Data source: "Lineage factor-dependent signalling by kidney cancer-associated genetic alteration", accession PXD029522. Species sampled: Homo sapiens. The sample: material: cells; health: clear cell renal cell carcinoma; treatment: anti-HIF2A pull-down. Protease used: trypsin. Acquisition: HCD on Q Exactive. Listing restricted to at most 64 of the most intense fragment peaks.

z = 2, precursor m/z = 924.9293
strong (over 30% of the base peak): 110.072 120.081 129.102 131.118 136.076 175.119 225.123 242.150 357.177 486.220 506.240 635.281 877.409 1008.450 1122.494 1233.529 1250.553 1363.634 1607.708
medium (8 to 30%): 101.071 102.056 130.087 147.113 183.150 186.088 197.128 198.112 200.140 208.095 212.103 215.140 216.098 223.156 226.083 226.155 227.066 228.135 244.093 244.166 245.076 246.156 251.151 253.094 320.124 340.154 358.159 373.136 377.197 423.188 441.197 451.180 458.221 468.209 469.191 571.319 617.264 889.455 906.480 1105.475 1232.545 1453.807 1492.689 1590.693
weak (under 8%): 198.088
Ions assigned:
1250.55 → y9
1122.49 → y8
242.15 → b2
1607.71 → y12
1363.63 → y10
357.18 → b3
1008.45 → y7
486.22 → b4
877.41 → y6
1233.53 → y9-NH3
175.12 → y1
635.28 → y5
225.12 → b2-NH3
506.24 → y4
244.09 → internal QD
245.08 → internal DE
377.20 → y3
373.14 → internal QDE
101.07 → Q immonium
358.16 → internal DEI
1492.69 → y11
246.16 → y2
468.21 → b4-H2O
469.19 → b4-NH3
1232.55 → y9-H2O
1105.48 → y8-NH3
102.06 → E immonium
617.26 → internal NMK[Glutaryl]E
227.07 → internal DE-H2O
1590.69 → y12-NH3
340.15 → b3-NH3
216.10 → internal QD-CO
Peptide call: LQDEIQNMK[Glutaryl]EEMAR
Estimated probability: 90%
Molecular formula: C75H125N21O29S2
Theoretical neutral mass: 1847.8393 Da
Cleavages seen: 12 of 13
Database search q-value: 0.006
Species: Homo sapiens
Stretches of unproven order: L1-Q2